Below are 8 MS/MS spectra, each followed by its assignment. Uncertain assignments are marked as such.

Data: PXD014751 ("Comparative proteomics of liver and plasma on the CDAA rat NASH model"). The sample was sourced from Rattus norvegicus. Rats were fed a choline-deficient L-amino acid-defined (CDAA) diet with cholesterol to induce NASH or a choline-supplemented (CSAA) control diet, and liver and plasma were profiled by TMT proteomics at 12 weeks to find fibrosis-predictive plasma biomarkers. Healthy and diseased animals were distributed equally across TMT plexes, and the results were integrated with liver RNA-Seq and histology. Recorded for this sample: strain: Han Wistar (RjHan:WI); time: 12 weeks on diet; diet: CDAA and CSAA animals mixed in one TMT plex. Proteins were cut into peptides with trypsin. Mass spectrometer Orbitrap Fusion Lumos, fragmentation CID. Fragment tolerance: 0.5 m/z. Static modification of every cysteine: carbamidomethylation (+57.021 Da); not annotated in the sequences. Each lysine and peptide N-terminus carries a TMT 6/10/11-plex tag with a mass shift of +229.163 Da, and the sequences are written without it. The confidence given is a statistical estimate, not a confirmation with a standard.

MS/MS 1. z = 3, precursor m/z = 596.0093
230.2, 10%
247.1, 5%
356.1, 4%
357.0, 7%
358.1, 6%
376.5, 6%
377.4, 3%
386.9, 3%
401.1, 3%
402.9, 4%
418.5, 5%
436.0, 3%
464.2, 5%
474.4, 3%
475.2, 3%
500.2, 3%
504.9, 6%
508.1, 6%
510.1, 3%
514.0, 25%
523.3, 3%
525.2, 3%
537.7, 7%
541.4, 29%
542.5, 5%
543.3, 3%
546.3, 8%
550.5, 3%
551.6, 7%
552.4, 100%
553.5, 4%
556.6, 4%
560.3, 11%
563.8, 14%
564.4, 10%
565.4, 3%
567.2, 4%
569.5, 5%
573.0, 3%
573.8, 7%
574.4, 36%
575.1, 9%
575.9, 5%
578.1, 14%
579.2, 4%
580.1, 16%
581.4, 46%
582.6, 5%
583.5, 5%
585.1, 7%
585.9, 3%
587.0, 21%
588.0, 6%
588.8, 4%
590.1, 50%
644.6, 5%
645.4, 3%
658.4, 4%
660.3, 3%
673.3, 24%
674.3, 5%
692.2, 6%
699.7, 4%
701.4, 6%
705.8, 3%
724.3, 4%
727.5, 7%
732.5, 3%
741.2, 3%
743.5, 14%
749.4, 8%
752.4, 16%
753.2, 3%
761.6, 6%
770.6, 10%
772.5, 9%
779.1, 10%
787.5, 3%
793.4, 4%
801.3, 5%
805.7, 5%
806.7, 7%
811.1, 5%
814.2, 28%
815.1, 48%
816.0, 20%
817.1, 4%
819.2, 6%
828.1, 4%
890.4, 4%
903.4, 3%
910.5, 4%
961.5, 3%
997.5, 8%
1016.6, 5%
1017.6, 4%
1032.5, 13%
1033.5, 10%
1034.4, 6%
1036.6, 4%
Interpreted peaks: 247.1 y2; 514.0 b13+++; 541.4 y4-H2O; 542.5 y4-H2O 13C; 546.3 a4 or b14+++; 574.4 b4; 590.1 precursor-H2O+++; 673.3 b5; 674.3 b5 13C; 743.5 y14++; 752.4 y6-NH3; 753.2 y6-NH3 13C; 770.6 b13++; 772.5 b6
Assignment: ASSVVVSGTPIRRPM (confidence 0.99)
Chemical formula: C74[13C]4H137N22[15N]O22S
Theoretical neutral mass: 1785.0134 Da
Explained intensity: 25%
Protein: Fumarylacetoacetase (Fah, P25093)
Neutral mass: 1785.006 Da
Residues whose order the peaks leave open: S2-V4, S7-R13, P14-M15

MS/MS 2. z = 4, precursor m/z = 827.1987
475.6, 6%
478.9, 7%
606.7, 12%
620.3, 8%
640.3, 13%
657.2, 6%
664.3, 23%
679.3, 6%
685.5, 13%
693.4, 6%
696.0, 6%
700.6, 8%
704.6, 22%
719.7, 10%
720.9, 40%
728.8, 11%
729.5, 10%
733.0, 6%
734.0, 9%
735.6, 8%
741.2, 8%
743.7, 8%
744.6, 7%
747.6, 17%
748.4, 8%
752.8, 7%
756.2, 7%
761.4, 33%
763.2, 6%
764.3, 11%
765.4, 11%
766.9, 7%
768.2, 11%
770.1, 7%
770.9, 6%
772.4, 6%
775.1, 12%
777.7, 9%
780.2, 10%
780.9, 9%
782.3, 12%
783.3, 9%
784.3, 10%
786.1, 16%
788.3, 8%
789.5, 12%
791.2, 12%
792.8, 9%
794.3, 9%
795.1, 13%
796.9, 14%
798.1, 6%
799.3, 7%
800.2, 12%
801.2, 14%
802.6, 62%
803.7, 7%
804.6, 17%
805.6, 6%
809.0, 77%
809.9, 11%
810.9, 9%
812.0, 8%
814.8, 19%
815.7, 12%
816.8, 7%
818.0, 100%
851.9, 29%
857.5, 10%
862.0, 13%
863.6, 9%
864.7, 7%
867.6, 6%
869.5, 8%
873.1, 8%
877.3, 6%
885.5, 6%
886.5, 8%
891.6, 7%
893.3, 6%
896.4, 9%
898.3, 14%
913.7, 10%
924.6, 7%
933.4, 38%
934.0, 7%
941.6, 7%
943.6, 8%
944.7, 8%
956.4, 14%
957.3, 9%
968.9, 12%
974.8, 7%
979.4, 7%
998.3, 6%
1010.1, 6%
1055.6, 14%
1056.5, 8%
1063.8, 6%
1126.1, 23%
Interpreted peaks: 685.5 b13++; 720.9 b14++; 772.4 b6; 802.6 b15++; 867.6 b7-H2O; 885.5 b7; 933.4 y13++; 1055.6 b9; 1056.5 b9 13C; 1126.1 y18++
Assignment: LATVTGIAVGADAAYVFEDPFNIHDLK (confidence 0.99)
Chemical formula: C147[13C]8H239N33[15N]2O44
Theoretical neutral mass: 3304.7749 Da
Explained intensity: 17%
Protein: ATP-dependent 6-phosphofructokinase, liver type (Pfkl, P30835)
Neutral mass: 3304.766 Da
Residues whose order the peaks leave open: L1-G6, A8-V9, G10-A13, V16-K27

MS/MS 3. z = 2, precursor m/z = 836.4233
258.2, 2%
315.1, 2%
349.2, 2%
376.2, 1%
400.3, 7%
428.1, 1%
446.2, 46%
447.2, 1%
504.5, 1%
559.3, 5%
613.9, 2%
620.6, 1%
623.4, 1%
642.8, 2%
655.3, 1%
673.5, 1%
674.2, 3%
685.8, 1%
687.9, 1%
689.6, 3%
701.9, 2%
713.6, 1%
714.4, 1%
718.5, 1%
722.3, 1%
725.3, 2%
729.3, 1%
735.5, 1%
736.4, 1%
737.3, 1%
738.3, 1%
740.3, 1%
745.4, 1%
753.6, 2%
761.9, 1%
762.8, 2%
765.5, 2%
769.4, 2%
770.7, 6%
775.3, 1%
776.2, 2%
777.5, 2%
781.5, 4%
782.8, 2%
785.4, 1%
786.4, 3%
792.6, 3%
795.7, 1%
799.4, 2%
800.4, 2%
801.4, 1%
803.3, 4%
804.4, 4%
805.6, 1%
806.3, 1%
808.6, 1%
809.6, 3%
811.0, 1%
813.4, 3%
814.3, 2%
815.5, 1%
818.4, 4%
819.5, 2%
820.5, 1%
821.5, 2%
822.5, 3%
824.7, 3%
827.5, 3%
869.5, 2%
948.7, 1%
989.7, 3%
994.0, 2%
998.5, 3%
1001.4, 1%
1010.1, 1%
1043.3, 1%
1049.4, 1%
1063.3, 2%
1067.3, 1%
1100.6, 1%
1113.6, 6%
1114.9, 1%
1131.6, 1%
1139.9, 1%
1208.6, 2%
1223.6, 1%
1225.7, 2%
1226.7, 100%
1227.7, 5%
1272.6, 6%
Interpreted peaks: 400.3 b2; 446.2 y4; 447.2 y4 13C; 559.3 y5; 674.2 y6; 803.3 y7; 827.5 precursor-H2O++; 869.5 b7; 998.5 b8; 1113.6 b9; 1226.7 b10; 1227.7 b10 13C; 1272.6 y12
Assignment: AVPTGDVEDLPCGL (confidence 0.99)
Chemical formula: C69[13C]4H119N16[15N]O25S
Theoretical neutral mass: 1670.8388 Da
Explained intensity: 59%
Protein: NADPH:adrenodoxin oxidoreductase, mitochondrial (Fdxr, P56522)
Neutral mass: 1670.832 Da
Residues whose order the peaks leave open: A1-V2, P3-V7, P11-L14

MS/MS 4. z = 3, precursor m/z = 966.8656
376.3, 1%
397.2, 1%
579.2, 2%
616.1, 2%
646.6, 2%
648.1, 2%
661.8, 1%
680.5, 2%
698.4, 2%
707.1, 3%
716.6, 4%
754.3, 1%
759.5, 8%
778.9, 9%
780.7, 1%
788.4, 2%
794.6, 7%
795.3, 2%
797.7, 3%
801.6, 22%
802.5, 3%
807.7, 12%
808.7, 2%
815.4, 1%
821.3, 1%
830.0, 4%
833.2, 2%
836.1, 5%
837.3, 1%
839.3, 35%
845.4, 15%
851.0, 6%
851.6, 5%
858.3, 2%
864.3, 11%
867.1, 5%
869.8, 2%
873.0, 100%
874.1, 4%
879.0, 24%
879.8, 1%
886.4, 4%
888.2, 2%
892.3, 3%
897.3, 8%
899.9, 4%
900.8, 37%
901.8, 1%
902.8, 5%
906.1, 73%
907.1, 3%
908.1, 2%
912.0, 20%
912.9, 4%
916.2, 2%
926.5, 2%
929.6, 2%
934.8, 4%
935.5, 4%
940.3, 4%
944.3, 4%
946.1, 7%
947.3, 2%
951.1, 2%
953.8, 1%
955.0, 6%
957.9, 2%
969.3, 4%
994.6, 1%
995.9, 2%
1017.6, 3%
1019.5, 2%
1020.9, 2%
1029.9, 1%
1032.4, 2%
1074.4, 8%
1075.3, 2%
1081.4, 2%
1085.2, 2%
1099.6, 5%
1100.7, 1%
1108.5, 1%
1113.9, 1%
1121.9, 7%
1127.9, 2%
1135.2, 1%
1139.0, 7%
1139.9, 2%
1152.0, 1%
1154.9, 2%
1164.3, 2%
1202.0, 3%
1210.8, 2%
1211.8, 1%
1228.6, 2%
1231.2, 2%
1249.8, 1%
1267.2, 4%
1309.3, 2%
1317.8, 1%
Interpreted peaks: 778.9 b19+++; 794.6 b12++; 801.6 b20-H2O+++; 807.7 b20+++; 839.3 b21-H2O+++; 845.4 b21+++; 851.0 b13++; 873.0 b22-H2O+++; 879.0 b22+++; 900.8 b14++; 906.1 b23-H2O+++; 912.0 b23+++; 1017.6 b16++; 1099.6 y10; 1100.7 y10 13C; 1267.2 b21++
Assignment: LNSVQSSERPLFLVHPIEGSITVF (confidence 0.75)
Neutral mass: 2897.575 Da

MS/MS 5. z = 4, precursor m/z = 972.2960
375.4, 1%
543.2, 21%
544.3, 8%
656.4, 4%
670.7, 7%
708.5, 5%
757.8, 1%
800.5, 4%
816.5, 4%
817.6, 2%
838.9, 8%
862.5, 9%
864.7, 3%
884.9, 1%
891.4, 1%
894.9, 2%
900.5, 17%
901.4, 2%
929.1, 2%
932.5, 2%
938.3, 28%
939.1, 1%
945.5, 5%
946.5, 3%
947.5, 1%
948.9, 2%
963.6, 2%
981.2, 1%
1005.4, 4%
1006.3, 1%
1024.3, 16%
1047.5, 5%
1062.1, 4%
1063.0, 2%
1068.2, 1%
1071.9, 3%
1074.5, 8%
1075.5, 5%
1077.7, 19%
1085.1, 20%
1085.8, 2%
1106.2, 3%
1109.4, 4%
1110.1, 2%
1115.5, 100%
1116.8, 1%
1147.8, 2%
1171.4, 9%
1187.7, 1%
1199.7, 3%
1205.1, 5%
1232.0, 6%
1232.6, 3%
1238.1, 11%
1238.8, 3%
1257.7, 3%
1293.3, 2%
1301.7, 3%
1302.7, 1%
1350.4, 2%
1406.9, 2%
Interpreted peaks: 543.2 y5; 544.3 y5 13C; 656.4 y6; 816.5 y7; 817.6 y7 13C; 862.5 b18+++; 900.5 b4; 901.4 b4 13C; 938.3 b20+++; 945.5 y8; 946.5 y8 13C; 1024.3 b22+++; 1062.1 b14++; 1074.5 y9; 1075.5 y9 13C; 1077.7 b23+++; 1115.5 b24+++; 1171.4 b26+++; 1199.7 b7; 1238.1 b28+++; 1238.8 b8-H2O; 1257.7 b17++; 1293.3 b18++; 1301.7 y11; 1302.7 y11 13C; 1350.4 b19++
Assignment: KLSLELGGKN(deam)PAIIFEDANLEECIPATVR (confidence 0.65); alternatively KLSLELGGKNPAIIFEDANLEECIPATVR with an M+1 precursor (confidence 0.15)
Neutral mass: 3885.155 Da

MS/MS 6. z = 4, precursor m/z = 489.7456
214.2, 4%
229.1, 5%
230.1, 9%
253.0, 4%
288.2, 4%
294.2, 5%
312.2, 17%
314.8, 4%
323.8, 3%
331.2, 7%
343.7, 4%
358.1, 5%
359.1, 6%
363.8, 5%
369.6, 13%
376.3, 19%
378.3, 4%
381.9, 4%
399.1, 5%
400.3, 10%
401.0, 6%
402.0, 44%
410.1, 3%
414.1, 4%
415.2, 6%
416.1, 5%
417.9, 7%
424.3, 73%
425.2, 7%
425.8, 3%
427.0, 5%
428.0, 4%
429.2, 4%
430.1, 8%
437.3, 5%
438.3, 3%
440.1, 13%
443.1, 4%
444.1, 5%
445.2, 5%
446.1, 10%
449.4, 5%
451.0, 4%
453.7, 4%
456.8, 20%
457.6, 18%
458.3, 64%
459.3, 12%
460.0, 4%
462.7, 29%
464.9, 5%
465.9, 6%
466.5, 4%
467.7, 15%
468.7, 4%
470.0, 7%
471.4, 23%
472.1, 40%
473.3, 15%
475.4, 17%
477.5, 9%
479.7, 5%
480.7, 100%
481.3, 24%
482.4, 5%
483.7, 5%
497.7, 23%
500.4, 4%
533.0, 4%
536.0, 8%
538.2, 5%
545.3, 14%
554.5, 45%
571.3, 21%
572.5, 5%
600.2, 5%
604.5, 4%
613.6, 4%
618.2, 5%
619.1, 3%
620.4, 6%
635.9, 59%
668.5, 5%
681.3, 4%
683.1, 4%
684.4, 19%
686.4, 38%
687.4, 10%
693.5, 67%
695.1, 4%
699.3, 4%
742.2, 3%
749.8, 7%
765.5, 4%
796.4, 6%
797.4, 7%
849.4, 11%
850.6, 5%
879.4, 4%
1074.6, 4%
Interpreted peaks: 312.2 y2; 359.1 b1; 424.3 y10+++; 440.1 y7++ or b2-H2O; 458.3 b2; 459.3 b2 13C; 462.7 y11+++; 497.7 y8++; 545.3 y9-H2O++; 554.5 y9++; 571.3 b3; 635.9 y10++; 684.4 y11-H2O++; 686.4 b4; 687.4 b4 13C; 693.5 y11++; 849.4 b5; 850.6 b5 13C; 879.4 y7
Assignment: EVLDYIDHSVEN(deam)HR (confidence 0.98)
Chemical formula: C82[13C]4H131N22[15N]O29
Theoretical neutral mass: 1954.9588 Da
Explained intensity: 43%
Protein: Cytochrome P450 2B3 (Cyp2b3, P13107)
Neutral mass: 1954.953 Da
Residues whose order the peaks leave open: H8-N12, H13-R14

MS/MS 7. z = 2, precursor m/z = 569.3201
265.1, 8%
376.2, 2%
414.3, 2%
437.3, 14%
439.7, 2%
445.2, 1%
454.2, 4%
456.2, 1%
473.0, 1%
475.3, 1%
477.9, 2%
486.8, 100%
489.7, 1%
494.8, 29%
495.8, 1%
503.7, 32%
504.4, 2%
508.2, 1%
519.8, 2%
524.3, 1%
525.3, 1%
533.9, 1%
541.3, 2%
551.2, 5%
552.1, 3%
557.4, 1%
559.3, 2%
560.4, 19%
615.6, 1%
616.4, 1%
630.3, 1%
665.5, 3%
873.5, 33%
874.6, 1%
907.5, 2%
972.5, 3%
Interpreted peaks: 265.1 y2; 560.4 precursor-H2O++; 873.5 b7; 874.6 b7 13C; 972.5 b8
Assignment: AISESGVVF (confidence 0.98)
Chemical formula: C49[13C]4H85N10[15N]O16
Theoretical neutral mass: 1136.6280 Da
Explained intensity: 22%
Protein: Liver carboxylesterase 1F (Ces1f, Q64573)
Neutral mass: 1136.626 Da
Residues whose order the peaks leave open: A1-V7

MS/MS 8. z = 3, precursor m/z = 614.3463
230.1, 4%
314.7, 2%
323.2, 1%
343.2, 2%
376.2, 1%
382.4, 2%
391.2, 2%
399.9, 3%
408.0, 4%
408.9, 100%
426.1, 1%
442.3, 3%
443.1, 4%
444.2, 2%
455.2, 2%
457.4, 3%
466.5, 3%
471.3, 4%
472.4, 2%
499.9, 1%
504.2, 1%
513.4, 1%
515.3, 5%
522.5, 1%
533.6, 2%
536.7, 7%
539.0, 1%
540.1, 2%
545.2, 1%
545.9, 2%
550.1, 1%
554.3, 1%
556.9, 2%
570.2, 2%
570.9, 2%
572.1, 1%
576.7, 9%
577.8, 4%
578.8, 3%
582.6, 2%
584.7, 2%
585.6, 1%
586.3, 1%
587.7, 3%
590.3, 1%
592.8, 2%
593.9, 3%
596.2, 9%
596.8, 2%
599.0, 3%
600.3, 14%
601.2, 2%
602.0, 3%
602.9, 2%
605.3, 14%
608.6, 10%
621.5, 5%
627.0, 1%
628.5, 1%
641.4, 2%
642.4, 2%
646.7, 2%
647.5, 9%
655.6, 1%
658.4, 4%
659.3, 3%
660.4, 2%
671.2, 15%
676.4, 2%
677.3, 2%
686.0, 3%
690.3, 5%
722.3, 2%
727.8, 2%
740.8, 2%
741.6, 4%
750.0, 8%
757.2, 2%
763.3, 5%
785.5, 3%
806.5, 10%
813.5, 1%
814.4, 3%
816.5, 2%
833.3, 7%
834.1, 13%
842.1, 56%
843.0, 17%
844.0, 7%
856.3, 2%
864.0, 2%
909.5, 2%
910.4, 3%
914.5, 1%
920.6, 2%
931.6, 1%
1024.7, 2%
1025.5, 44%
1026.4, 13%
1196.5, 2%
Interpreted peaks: 343.2 b1; 408.9 y5++; 466.5 y6++; 471.3 b2; 472.4 b2 13C; 515.3 y2-NH3; 600.3 b3; 601.2 b3 13C; 608.6 precursor-H2O+++; 621.5 y8++; 686.0 y9++; 750.0 y10++; 763.3 b4; 816.5 y5; 834.1 b10++; 910.4 b5; 1025.5 b6; 1026.4 b6 13C; 1196.5 b8
Assignment: LQEYFDGNLKR (confidence 0.99)
Chemical formula: C78[13C]8H135N19[15N]2O23
Theoretical neutral mass: 1840.0249 Da
Explained intensity: 44%
Protein: Protein disulfide-isomerase A3 (Pdia3, P11598)
Neutral mass: 1840.017 Da
Residues whose order the peaks leave open: G7-N8, L9-K10